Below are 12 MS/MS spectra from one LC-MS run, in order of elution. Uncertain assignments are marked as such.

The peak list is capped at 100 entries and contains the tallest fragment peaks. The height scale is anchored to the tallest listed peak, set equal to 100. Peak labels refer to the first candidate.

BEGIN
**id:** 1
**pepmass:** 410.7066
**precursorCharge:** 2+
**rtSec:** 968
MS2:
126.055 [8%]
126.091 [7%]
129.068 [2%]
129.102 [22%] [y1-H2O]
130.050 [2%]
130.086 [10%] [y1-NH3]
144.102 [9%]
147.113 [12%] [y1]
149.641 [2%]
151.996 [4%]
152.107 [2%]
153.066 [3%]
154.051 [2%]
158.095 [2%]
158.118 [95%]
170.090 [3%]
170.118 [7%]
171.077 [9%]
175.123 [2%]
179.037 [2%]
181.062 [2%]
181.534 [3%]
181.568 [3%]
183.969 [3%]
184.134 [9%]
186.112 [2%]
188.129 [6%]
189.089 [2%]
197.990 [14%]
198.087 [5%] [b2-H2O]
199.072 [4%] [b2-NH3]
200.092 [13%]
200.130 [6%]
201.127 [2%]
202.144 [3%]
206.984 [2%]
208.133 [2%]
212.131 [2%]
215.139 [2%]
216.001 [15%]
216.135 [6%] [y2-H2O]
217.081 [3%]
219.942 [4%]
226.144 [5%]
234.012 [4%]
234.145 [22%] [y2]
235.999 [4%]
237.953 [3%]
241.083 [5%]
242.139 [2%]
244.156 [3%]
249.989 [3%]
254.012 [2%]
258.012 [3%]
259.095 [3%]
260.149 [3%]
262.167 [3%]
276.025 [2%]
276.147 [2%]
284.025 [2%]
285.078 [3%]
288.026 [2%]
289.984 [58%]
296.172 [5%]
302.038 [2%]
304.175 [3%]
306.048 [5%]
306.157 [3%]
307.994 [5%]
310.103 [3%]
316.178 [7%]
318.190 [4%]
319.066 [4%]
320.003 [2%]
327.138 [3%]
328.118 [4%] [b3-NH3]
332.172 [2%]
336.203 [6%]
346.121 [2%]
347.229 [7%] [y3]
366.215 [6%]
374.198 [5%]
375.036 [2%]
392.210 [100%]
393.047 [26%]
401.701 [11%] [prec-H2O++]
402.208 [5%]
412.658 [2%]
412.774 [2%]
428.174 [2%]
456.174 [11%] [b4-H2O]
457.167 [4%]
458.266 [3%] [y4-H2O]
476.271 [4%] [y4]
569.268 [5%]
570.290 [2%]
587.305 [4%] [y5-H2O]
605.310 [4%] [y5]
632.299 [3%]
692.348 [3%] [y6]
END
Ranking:
  QSEELSK	0.99

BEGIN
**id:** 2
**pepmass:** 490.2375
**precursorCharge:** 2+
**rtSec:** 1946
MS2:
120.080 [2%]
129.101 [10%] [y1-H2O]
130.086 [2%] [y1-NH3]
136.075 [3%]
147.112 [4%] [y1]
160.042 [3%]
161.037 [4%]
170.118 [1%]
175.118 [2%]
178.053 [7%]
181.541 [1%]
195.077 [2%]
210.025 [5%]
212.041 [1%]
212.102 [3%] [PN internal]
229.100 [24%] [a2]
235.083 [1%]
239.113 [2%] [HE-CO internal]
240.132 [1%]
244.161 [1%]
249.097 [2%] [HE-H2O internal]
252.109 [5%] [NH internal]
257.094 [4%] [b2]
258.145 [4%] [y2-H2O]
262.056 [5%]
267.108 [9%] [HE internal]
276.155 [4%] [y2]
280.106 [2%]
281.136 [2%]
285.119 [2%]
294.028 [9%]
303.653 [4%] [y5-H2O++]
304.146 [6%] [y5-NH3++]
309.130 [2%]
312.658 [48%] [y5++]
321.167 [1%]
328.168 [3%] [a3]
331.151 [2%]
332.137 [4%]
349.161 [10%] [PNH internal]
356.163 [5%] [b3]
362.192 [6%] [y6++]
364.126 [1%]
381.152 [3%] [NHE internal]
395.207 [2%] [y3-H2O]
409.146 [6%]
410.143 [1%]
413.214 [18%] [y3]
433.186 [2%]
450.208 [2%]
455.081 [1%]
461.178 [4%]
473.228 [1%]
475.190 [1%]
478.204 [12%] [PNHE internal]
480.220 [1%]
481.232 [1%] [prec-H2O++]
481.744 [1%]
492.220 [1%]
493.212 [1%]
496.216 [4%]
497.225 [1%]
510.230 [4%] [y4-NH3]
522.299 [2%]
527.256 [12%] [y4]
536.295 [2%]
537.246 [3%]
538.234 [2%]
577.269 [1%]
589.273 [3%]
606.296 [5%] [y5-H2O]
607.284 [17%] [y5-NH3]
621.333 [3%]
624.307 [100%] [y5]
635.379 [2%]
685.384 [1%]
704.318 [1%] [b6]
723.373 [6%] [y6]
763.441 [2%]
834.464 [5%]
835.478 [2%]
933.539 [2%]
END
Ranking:
  C[+39.9949]IVPNHEK	0.75

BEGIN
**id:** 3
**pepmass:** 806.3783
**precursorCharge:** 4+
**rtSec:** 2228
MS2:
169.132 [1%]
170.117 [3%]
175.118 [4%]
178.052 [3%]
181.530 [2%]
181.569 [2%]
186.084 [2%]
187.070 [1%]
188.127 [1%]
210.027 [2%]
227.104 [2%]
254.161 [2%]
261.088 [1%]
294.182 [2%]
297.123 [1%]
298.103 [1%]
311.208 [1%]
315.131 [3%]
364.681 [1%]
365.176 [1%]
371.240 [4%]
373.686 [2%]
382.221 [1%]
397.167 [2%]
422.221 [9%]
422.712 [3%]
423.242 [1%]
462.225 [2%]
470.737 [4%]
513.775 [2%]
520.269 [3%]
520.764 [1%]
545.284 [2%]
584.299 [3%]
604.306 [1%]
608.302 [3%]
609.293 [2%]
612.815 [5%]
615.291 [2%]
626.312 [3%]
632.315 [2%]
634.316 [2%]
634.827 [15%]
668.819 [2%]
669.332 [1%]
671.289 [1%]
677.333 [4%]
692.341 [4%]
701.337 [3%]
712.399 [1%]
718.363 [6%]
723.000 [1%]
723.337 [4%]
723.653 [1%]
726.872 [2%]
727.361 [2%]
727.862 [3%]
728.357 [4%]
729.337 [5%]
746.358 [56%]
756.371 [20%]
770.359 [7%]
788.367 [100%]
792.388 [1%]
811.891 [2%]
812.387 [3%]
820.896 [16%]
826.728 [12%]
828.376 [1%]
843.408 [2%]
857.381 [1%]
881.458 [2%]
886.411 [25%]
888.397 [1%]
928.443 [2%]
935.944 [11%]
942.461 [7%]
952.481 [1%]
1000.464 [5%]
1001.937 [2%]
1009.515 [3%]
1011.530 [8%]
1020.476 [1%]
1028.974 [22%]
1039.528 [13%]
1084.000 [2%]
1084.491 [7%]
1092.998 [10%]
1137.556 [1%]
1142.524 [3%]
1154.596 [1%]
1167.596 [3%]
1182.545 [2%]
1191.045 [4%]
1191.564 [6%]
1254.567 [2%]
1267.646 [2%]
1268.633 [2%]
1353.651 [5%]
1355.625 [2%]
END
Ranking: unidentified

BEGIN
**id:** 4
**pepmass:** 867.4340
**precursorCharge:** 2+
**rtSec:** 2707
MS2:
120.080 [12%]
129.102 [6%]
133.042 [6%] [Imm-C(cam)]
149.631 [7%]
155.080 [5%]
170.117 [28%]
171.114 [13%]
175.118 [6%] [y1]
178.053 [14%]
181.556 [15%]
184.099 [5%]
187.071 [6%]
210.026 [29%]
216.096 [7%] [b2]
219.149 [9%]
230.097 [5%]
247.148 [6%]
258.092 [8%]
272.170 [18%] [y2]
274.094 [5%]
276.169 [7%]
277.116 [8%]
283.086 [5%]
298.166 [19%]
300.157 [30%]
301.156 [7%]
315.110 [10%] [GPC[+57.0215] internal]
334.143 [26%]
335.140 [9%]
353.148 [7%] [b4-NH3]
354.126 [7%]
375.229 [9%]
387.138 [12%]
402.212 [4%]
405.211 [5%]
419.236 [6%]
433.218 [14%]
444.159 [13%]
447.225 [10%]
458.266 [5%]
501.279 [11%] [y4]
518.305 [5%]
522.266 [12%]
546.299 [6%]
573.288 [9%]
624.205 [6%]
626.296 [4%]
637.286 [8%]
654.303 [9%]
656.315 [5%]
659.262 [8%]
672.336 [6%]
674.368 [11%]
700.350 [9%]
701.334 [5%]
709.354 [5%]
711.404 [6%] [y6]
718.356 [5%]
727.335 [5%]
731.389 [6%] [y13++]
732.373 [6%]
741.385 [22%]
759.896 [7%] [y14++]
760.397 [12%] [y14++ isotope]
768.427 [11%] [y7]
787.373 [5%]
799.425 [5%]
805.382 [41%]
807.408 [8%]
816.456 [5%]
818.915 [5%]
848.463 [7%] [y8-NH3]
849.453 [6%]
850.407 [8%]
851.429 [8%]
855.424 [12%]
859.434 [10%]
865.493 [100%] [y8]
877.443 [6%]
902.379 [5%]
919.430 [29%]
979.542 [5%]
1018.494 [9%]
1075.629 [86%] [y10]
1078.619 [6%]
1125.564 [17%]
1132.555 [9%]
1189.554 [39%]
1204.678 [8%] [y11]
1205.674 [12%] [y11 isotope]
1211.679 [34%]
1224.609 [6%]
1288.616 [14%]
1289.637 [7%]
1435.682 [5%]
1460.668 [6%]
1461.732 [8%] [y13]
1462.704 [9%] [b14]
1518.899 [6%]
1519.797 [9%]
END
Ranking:
  SQGPC[+57.0215]EPLPGPLTQPR	0.99

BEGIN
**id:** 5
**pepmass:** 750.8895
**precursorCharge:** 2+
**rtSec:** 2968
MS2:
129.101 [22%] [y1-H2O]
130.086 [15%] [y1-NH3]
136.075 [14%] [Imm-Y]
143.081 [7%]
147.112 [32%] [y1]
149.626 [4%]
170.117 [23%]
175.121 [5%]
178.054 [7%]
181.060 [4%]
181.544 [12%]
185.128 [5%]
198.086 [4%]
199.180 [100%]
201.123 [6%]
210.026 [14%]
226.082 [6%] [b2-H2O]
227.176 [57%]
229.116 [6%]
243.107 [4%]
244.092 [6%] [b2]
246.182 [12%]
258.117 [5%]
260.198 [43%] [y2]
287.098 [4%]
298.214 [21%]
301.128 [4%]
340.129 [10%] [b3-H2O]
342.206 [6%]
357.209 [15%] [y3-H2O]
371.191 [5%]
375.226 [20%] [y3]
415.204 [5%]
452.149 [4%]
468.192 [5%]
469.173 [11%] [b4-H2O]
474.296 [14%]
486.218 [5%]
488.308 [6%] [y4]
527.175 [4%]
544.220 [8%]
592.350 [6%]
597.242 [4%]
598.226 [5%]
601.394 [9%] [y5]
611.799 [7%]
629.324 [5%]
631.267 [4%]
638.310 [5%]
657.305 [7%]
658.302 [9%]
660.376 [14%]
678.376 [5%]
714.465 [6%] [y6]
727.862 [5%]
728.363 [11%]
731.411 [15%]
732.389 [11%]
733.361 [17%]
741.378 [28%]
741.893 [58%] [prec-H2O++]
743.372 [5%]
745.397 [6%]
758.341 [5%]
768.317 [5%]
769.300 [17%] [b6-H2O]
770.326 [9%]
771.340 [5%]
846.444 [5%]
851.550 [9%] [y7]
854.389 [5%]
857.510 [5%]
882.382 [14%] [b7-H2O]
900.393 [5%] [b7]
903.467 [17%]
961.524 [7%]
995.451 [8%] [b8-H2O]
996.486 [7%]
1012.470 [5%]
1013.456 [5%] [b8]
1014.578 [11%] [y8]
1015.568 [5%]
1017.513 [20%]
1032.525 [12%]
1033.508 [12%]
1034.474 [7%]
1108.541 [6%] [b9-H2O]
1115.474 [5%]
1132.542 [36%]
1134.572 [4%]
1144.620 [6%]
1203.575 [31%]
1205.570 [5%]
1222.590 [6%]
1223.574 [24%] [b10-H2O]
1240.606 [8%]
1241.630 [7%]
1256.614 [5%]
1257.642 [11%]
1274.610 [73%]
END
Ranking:
  Q[+0.9840]NNEYHILLDIK	0.35
  QN[+0.9840]NEYHILLDIK	0.30
  QNN[+0.9840]EYHILLDIK	0.10
These differ only in where the modification sits.

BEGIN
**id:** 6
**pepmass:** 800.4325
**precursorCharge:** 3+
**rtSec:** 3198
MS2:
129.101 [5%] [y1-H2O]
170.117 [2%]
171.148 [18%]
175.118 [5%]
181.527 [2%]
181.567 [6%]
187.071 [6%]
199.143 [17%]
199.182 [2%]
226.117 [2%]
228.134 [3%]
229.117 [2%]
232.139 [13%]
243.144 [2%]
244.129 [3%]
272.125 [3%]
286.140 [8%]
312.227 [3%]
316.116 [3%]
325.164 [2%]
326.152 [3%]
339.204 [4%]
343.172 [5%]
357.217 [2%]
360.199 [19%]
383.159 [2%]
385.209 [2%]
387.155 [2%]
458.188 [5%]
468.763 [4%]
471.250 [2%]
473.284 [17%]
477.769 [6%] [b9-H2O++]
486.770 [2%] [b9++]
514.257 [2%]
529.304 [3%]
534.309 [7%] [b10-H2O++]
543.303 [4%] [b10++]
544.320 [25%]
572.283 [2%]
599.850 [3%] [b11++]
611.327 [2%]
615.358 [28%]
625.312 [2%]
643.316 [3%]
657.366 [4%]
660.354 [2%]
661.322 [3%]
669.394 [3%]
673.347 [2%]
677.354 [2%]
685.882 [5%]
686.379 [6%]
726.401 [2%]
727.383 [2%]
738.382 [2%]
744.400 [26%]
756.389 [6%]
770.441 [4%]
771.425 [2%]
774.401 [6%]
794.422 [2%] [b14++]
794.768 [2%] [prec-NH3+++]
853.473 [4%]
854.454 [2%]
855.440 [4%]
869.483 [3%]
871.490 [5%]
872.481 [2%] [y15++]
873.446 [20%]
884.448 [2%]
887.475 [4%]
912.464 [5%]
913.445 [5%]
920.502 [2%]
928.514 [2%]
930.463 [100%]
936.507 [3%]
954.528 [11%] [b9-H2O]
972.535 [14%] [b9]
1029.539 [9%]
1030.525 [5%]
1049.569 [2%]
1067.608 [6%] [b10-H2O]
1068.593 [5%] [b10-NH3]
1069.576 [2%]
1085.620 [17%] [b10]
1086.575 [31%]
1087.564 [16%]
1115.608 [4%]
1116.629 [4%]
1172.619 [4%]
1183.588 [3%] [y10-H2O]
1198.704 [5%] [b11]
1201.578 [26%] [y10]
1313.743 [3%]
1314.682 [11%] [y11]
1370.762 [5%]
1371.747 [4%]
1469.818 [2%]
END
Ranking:
  LSNLEVKTSIILEM[+15.9949]KVSAEIK + a calcium ion in place of two protons (+37.947 Da) (site open)	0.25

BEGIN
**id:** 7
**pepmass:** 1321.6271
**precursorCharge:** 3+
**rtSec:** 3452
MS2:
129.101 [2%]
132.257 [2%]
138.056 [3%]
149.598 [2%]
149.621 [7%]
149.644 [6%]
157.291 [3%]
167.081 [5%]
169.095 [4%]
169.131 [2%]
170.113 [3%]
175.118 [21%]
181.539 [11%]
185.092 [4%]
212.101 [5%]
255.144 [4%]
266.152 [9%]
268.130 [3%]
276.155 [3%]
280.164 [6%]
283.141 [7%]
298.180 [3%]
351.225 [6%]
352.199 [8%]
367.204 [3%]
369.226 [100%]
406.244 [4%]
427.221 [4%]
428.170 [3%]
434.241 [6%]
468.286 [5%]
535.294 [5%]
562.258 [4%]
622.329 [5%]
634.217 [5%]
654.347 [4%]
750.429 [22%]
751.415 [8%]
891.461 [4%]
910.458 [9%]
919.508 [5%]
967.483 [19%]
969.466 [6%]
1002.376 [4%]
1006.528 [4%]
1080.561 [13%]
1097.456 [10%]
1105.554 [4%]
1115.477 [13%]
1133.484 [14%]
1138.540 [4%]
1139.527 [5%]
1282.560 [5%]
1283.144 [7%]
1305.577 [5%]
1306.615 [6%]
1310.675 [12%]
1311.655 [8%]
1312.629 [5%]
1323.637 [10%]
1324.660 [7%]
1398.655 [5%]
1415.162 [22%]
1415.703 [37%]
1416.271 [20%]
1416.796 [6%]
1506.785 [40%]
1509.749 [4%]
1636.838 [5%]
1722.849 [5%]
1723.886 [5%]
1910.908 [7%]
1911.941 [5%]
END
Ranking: unassigned

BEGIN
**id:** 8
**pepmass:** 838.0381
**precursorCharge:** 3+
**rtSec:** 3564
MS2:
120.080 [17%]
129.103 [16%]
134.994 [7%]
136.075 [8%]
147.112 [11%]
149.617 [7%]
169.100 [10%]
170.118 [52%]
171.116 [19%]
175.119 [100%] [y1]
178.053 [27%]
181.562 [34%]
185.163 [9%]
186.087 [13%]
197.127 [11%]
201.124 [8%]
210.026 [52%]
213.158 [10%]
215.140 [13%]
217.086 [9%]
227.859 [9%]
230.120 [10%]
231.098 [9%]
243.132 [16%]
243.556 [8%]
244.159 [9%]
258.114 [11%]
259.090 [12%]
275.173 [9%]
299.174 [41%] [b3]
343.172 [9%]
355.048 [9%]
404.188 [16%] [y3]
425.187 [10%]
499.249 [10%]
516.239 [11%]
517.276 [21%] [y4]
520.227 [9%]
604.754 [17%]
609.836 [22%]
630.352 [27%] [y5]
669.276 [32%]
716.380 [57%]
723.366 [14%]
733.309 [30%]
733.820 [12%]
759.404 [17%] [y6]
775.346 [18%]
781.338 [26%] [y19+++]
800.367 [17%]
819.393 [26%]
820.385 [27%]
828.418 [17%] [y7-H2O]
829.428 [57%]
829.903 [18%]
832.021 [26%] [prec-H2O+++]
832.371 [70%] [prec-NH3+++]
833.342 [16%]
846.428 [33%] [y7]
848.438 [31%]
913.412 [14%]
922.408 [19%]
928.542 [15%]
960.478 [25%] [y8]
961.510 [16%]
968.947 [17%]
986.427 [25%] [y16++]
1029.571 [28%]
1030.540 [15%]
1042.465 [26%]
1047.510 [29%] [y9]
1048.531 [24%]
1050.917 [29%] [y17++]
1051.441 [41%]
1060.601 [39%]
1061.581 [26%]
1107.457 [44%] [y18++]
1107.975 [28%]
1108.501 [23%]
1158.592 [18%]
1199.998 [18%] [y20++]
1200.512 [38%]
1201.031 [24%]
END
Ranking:
  LGQLEEELEEEQSNSELLNDR and a calcium ion in place of two protons (+37.947 Da), position not fixed by the fragments	0.90

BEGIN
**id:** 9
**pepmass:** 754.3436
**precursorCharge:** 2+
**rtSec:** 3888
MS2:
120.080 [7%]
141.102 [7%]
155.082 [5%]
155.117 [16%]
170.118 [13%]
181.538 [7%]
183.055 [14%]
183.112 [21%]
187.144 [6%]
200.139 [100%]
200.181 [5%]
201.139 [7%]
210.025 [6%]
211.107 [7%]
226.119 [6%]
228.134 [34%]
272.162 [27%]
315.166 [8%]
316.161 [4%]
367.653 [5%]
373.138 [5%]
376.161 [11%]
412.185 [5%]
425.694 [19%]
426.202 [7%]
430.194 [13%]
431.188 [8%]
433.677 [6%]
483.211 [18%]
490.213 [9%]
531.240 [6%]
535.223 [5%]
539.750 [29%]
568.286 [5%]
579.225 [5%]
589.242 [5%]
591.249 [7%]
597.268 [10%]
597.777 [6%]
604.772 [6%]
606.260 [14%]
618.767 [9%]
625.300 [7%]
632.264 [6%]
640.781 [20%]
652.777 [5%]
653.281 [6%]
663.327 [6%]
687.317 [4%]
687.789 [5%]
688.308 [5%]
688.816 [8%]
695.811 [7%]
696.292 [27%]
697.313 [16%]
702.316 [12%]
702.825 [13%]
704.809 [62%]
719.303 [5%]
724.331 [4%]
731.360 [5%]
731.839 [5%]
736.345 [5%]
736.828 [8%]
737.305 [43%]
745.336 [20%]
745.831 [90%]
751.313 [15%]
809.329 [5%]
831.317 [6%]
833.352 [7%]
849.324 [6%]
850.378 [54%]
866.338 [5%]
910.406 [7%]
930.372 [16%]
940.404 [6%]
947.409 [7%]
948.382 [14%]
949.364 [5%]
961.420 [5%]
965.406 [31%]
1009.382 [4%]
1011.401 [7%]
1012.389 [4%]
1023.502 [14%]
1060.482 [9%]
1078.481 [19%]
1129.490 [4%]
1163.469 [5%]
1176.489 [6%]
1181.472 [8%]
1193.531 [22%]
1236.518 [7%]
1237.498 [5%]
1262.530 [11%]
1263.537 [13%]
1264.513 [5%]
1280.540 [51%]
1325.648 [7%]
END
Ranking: not identified

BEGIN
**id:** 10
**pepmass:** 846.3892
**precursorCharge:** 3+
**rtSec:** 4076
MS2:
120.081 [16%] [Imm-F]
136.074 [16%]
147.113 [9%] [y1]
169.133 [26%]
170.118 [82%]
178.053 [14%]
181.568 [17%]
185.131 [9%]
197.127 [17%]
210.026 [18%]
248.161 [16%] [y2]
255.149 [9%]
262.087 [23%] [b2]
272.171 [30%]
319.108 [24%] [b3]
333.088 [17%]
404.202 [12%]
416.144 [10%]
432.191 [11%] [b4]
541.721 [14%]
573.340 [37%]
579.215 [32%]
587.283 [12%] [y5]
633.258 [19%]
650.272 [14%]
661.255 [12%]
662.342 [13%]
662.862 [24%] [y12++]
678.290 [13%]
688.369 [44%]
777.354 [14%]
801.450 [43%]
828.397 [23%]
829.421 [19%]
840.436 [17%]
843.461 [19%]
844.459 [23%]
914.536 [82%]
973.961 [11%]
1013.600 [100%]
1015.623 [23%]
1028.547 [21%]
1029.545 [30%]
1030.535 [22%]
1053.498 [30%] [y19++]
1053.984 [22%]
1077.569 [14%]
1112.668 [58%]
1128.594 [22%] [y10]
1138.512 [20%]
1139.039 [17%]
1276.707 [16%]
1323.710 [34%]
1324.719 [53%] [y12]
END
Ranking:
  TC[+57.0215]GLC[+57.0215]GDFNGMPVVSELLSHN[+0.9840]TK	0.85

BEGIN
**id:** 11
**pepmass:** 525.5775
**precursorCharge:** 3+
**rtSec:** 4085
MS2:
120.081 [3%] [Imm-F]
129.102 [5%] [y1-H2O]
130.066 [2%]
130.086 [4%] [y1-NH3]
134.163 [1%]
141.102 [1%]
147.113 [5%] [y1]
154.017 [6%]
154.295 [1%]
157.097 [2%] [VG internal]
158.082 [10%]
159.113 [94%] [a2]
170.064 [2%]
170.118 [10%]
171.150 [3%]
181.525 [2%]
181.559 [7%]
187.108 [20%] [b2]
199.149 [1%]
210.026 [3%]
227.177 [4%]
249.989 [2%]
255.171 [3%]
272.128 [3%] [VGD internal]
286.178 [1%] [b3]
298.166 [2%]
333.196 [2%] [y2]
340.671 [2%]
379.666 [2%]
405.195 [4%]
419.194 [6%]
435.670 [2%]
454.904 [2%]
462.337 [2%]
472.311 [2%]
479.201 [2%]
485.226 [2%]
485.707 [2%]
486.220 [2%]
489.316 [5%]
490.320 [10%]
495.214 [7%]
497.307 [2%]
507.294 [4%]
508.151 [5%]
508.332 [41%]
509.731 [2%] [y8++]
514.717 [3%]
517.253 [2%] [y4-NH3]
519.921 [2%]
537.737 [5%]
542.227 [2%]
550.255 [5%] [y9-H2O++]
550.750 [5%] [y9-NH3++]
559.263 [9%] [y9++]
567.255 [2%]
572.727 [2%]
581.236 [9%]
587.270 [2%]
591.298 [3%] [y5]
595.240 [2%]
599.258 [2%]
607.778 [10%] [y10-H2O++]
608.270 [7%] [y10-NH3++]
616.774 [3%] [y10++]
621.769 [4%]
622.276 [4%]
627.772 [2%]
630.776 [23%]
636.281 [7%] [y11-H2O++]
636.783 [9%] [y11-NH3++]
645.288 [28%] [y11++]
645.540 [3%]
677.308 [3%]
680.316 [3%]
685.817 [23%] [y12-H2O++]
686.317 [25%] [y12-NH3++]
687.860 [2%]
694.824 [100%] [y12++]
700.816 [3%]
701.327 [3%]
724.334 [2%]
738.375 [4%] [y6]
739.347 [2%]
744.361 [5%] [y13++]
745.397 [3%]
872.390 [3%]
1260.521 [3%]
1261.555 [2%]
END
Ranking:
  SVVGDVLEFGNSWK with a calcium ion in place of two protons (+37.947 Da) (unlocalised)	0.90

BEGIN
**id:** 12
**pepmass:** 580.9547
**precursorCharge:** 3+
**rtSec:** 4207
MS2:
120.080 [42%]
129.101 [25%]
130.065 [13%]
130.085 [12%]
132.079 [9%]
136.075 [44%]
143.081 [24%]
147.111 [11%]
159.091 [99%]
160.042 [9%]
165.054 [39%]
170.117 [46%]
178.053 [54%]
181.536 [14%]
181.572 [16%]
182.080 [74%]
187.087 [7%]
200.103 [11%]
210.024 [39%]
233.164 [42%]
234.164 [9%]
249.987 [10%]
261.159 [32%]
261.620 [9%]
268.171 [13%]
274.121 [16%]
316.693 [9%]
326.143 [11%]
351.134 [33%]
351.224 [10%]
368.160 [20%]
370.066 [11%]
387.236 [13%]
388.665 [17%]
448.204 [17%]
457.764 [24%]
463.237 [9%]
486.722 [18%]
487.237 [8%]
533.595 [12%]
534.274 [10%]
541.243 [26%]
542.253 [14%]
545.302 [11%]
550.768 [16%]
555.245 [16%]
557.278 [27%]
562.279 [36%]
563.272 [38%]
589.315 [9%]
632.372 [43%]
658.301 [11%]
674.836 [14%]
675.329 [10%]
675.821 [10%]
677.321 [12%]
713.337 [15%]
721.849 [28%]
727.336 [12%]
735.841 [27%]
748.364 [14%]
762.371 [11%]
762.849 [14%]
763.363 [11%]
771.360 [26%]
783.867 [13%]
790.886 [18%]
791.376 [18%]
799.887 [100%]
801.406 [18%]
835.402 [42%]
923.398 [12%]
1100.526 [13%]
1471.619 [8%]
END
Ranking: unassigned

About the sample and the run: Species sampled: Homo sapiens. Cleaved with trypsin. The instrument was Orbitrap Eclipse, and the fragmentation method was HCD.